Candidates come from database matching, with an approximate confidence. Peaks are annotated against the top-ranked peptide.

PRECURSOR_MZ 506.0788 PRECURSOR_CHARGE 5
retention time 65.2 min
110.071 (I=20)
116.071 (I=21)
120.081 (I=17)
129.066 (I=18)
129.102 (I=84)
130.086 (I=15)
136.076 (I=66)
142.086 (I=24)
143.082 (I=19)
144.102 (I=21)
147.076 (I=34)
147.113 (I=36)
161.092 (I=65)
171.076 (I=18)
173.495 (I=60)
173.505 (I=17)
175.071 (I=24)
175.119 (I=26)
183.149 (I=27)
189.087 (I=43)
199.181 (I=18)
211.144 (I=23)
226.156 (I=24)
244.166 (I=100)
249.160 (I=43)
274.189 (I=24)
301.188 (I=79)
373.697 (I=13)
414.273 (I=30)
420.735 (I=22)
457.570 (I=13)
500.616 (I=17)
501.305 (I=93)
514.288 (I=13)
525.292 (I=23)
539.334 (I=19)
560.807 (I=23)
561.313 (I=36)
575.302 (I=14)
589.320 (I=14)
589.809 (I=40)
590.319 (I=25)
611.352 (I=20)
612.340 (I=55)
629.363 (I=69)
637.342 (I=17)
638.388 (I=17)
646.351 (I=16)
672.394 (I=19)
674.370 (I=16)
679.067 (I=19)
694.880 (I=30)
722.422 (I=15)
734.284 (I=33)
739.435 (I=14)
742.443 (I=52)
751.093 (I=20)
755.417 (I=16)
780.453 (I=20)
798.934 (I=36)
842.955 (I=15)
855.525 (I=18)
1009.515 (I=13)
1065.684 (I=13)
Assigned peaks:
244.166	y2
501.305	y5
129.102	y1-H2O
301.188	y3
629.363	y6
161.092	a2
612.340	y6-NH3
742.443	y7
189.087	b2
147.113	y1
414.273	y4
226.156	y2-H2O
611.352	y6-H2O
751.093	y20+++
679.067	y18+++
855.525	y8
171.076	b2-H2O
130.086	y1-NH3
Peptide call: TSSSETEEKKPEKPLILQSLGPK (prob. 99%)
Modified residues: none
Monoisotopic mass: 2525.3588 Da
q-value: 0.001
Source protein: CD2-associated protein (CD2AP, Q9Y5K6)
Organism: Homo sapiens
Neutral mass: 2525.358 Da

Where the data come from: Organism of origin: Homo sapiens. Recorded for this sample: material: immortalized podocytes, streptavidin pulldown; treatment: BioID bait Rac1; genotype: nucleotide-free mutant. Digestion enzyme: trypsin. Tandem mass spectra were obtained on Orbitrap Fusion.